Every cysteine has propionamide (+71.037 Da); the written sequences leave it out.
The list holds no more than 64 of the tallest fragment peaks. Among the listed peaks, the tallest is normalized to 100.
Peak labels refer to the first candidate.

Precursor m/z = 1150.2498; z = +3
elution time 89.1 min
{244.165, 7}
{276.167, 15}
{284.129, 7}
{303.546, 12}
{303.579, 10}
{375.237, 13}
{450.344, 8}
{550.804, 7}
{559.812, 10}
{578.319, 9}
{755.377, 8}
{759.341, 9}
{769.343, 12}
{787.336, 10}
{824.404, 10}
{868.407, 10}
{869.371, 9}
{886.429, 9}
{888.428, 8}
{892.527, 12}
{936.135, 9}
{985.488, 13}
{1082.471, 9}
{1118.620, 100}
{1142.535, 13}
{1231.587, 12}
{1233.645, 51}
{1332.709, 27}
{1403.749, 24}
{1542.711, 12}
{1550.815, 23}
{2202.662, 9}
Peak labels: 276.167 is y2, 375.237 is y3, 892.527 is y8, 1118.620 is y10, 559.812 is y10^2+, 1233.645 is y11, 1332.709 is y12, 1403.749 is y13, 1550.815 is y14, 787.336 is b7, 886.429 is b8, 985.488 is b9, 1542.711 is b16, 550.804 is y10-H2O^2+, 769.343 is b7-H2O, 868.407 is b8-H2O
Top hit: EETEGQIVVSGDAGVAGEGLFAVDPESGFLLVTR (0.90)
Modifications: none; Error: +6.7 ppm; Protein match: Cadherin-16 (CDH16, Q5E9G7); Organism: Bos taurus; Order not fixed by the main ion series: E1-I7, S10-A16, G17-L20, P25-E26, S27-L31, T33-R34

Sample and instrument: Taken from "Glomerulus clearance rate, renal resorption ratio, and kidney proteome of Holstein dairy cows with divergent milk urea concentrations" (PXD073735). The analysed material came from Bos taurus. Sample details: strain: German Holstein; material: kidney cortex and medulla; medium: total mixed ration, 15% crude protein. Enzyme: trypsin. Instrument = Q Exactive HF.